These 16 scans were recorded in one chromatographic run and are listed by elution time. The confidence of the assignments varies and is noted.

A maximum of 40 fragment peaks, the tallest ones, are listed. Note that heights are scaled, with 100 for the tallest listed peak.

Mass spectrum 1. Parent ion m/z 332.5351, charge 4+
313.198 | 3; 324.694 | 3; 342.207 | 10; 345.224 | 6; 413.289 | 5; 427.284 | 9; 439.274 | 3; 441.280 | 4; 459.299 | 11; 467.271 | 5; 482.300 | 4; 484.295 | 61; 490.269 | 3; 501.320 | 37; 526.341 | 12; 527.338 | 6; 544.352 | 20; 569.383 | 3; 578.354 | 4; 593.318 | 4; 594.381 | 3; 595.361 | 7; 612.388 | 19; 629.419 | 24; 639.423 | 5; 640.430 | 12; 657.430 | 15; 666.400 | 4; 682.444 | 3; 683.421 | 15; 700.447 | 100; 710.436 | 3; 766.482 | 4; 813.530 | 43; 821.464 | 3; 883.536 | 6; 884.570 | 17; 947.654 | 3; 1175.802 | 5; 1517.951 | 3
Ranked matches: no confident match

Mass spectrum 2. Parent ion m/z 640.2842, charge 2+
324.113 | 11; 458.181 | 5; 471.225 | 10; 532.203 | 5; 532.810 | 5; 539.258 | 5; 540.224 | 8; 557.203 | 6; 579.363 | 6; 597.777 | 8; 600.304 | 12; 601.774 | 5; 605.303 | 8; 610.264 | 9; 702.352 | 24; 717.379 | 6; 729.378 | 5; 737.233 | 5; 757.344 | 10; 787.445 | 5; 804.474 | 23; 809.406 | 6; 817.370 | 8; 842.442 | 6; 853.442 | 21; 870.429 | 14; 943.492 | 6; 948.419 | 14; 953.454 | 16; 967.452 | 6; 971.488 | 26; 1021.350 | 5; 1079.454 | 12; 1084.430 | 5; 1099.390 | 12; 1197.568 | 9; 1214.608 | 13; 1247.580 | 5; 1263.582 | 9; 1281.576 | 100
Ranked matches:
* TVMMDPNSTQR [0.95]
Modifications: none
Explained intensity: 16%
Cleavages seen: 5 of 10
Taxon: Homo sapiens
Order not fixed by the main ion series: T1-V2, N7-R11
Annotation: 605.303 [y5]; 702.352 [y6]; 817.370 [y7]; 948.419 [y8]; 1079.454 [y9]; 540.224 [y9++]

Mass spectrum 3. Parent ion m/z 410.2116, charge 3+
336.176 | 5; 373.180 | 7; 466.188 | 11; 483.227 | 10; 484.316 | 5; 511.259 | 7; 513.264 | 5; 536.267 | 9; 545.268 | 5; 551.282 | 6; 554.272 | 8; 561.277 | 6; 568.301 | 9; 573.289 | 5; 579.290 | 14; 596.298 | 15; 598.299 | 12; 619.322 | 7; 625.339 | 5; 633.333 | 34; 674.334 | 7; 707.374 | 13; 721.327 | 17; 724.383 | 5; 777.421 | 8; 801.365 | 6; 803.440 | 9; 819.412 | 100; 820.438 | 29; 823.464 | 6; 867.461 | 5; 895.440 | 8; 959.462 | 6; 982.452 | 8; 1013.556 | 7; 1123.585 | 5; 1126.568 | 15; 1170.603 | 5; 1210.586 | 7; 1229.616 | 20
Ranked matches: not identified

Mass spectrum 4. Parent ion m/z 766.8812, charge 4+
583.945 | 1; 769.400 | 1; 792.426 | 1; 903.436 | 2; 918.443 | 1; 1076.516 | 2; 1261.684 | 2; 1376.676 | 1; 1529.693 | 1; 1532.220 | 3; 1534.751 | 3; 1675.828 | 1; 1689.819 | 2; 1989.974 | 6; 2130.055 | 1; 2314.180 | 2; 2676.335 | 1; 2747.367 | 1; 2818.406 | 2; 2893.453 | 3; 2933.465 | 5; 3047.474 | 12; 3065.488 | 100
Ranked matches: no reliable match

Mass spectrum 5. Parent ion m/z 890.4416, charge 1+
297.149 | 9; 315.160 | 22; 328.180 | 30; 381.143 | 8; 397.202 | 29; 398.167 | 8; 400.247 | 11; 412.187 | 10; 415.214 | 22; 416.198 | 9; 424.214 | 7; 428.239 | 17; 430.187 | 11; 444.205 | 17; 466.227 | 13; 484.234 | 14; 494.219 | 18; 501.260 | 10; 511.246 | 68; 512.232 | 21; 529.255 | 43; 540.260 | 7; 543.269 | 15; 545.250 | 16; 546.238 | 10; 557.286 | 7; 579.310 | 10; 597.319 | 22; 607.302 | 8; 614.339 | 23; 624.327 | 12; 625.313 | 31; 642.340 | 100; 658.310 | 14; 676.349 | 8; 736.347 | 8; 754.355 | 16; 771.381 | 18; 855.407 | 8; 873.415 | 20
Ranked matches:
* DVISNIET [0.95]
Modifications: none
Explained intensity: 72%
Cleavages seen: 6 of 7
Taxon: Homo sapiens
Order not fixed by the main ion series: D1-V2
Annotation: 676.349 [y6]; 328.180 [b3]; 415.214 [b4]; 529.255 [b5]; 642.340 [b6]; 771.381 [b7]; 545.250 [y5-H2O]; 546.238 [y5-NH3]; 397.202 [b4-H2O]; 511.246 [b5-H2O]; 512.232 [b5-NH3]; 624.327 [b6-H2O]; 625.313 [b6-NH3]; 754.355 [b7-NH3]; 501.260 [a5]; 614.339 [a6]; 873.415 [prec-NH3]; 297.149 [internal-ISN-H2O]; 315.160 [internal-ISN]; 428.239 [internal-ISNI]; 444.205 [internal-SNIE]

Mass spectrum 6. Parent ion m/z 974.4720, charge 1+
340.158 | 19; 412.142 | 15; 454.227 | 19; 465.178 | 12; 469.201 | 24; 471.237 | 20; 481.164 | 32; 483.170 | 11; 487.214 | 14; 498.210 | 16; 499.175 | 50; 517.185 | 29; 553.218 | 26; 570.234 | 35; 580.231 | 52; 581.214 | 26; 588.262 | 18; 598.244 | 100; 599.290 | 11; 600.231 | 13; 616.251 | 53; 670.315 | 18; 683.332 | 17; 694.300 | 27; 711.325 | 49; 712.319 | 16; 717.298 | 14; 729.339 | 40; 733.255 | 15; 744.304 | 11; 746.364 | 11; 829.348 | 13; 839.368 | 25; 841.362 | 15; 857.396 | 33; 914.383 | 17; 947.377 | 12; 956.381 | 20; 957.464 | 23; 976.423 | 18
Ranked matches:
* EENGSVLQV [0.90]
Modifications: none
Explained intensity: 46%
Cleavages seen: 4 of 8
Taxon: Homo sapiens
Order not fixed by the main ion series: E1-S5
Annotation: 517.185 [b5]; 616.251 [b6]; 729.339 [b7]; 857.396 [b8]; 412.142 [b4-H2O]; 499.175 [b5-H2O]; 598.244 [b6-H2O]; 711.325 [b7-H2O]; 712.319 [b7-NH3]; 839.368 [b8-H2O]; 588.262 [a6]; 957.464 [prec-NH3]

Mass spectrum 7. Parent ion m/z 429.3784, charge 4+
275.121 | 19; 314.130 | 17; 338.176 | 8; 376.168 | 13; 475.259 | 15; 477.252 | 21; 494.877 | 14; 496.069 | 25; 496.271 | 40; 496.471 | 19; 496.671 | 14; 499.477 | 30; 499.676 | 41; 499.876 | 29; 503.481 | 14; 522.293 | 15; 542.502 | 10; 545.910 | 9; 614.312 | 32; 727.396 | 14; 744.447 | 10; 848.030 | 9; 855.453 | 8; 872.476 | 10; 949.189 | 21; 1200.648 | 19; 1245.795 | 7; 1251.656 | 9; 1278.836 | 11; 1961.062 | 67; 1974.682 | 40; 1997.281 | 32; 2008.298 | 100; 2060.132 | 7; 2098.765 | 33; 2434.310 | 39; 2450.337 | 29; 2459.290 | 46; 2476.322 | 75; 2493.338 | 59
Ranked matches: unassigned

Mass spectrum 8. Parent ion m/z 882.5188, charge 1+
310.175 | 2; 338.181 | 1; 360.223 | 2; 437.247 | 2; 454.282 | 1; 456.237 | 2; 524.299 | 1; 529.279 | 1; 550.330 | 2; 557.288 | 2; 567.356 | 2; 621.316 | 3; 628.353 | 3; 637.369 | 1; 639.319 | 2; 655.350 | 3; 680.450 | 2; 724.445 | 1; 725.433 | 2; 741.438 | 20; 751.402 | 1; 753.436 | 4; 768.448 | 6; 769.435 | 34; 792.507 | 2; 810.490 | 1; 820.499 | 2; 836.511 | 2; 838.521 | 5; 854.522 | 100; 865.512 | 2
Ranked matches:
* LHGALKML [0.70]
* IPEAILNL [0.10]
Annotation, taking the likeliest candidate: 769.435 [y7]; 751.402 [b7]; 865.512 [prec-NH3]

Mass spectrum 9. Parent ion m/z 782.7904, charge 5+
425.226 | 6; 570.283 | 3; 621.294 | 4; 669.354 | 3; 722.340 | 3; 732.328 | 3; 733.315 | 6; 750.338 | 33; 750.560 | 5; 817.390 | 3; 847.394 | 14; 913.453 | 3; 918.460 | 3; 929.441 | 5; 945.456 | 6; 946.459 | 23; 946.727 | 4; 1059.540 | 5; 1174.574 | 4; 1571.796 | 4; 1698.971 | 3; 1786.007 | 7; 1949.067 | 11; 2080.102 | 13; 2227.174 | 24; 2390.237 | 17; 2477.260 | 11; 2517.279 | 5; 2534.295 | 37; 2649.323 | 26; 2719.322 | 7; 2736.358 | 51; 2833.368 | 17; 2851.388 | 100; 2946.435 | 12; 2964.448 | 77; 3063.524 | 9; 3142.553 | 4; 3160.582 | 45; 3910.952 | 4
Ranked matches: no peptide assigned

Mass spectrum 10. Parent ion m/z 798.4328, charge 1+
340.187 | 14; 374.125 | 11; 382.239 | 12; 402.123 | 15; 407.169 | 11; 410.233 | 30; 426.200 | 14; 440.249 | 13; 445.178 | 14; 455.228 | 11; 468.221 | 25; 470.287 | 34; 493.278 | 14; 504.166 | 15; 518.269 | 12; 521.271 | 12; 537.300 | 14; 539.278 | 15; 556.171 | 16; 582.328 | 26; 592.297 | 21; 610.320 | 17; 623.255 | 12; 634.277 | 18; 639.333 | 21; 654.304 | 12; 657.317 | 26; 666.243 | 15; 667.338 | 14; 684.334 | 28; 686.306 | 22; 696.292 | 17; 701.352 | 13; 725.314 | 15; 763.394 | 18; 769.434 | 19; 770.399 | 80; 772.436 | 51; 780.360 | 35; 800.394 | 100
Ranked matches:
* EAAGPLAGL [0.90]
Modifications: none
Explained intensity: 17%
Cleavages seen: 5 of 8
Taxon: Homo sapiens
Order not fixed by the main ion series: E1-G4
Annotation: 470.287 [y5]; 426.200 [b5]; 539.278 [b6]; 610.320 [b7]; 667.338 [b8]; 521.271 [b6-H2O]; 592.297 [b7-H2O]; 582.328 [a7]

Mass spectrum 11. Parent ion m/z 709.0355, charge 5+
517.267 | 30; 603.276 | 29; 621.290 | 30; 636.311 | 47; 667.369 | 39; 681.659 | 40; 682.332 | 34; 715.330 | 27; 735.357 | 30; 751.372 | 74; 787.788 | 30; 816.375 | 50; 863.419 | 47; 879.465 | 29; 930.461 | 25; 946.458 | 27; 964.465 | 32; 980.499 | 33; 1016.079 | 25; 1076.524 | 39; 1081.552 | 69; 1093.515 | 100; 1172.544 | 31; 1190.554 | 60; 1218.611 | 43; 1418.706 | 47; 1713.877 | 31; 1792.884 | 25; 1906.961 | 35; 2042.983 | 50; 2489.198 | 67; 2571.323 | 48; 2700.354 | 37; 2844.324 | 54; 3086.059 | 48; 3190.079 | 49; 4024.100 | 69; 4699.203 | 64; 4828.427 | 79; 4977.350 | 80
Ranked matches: unassigned

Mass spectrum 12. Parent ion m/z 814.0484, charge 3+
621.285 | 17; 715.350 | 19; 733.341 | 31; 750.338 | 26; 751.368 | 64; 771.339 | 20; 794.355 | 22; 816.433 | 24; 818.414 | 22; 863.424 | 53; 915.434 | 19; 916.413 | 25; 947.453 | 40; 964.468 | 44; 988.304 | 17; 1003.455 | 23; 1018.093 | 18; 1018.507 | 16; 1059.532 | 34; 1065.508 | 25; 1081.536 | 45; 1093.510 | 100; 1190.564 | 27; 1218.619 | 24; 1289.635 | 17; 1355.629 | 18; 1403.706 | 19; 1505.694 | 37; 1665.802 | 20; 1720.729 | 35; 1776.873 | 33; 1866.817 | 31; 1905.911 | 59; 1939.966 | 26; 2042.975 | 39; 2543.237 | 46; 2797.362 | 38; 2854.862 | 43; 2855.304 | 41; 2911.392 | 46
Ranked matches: no reliable match

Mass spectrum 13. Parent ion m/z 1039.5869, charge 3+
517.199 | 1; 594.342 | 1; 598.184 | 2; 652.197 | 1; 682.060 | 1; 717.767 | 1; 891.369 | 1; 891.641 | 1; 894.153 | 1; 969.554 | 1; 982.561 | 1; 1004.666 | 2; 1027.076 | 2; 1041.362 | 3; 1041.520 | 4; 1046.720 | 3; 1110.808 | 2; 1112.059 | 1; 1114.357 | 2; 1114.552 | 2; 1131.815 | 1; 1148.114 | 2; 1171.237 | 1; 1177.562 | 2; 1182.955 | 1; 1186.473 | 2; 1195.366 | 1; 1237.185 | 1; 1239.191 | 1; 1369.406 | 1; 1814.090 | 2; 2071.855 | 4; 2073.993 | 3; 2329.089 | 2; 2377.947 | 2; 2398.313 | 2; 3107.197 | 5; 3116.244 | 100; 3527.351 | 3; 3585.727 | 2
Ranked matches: unknown

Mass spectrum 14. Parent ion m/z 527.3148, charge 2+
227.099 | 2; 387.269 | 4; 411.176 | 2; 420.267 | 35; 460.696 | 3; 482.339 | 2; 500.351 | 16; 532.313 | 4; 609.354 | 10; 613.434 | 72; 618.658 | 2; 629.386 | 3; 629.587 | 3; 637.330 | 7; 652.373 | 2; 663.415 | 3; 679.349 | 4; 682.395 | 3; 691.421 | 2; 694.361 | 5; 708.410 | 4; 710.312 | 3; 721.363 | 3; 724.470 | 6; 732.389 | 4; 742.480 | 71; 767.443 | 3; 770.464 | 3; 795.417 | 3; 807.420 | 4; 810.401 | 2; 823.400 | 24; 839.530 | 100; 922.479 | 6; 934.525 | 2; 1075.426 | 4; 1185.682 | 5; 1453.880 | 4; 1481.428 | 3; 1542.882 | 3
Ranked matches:
* DVPELIRVI [0.95]
Modifications: none
Explained intensity: 70%
Cleavages seen: 5 of 8
Taxon: Homo sapiens
Order not fixed by the main ion series: D1-V2, R7-I9
Annotation: 387.269 [y3]; 500.351 [y4]; 613.434 [y5]; 742.480 [y6]; 839.530 [y7]; 420.267 [y7++]; 482.339 [y4-H2O]; 724.470 [y6-H2O]; 227.099 [internal-PE]

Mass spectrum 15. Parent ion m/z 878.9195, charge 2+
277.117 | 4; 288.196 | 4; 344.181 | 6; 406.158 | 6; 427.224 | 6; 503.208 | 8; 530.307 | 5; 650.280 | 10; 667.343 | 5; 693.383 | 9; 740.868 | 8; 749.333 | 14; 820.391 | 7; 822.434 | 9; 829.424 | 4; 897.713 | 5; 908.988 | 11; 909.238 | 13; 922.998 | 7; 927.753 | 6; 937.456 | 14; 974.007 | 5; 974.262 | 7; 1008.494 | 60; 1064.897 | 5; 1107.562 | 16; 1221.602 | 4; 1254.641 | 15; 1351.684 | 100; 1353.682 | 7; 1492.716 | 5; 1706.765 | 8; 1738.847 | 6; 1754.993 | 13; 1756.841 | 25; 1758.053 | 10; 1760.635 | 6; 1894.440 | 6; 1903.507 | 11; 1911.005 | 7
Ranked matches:
* FEEPFVADEYIERL [0.99]
Modifications: none
Explained intensity: 66%
Cleavages seen: 9 of 13
Taxon: Homo sapiens
Order not fixed by the main ion series: F1-E2, Y10-E12, R13-L14
Annotation: 288.196 [y2]; 693.383 [y5]; 822.434 [y6]; 937.456 [y7]; 1008.494 [y8]; 1107.562 [y9]; 1254.641 [y10]; 1351.684 [y11]; 740.868 [y12++]; 277.117 [b2]; 406.158 [b3]; 503.208 [b4]; 650.280 [b5]; 749.333 [b6]; 820.391 [b7]; 667.343 [y11-H2O++]; 1756.841 [prec]

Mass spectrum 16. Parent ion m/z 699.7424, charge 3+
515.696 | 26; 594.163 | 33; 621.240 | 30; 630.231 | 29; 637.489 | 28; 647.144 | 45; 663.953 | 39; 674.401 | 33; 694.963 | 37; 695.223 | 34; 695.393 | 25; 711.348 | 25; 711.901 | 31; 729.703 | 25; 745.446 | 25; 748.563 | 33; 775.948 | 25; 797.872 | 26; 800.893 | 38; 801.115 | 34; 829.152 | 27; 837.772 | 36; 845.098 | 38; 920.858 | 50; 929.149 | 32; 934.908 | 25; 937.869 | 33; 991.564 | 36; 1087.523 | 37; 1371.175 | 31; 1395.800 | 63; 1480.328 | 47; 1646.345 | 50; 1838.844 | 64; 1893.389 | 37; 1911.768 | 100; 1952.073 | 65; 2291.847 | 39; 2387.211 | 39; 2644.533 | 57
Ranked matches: unknown

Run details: Species of origin: Homo sapiens. The peptides went into the measurement without being digested by a protease. What were the spectra measured on? Bruker Daltonics timsTOF series.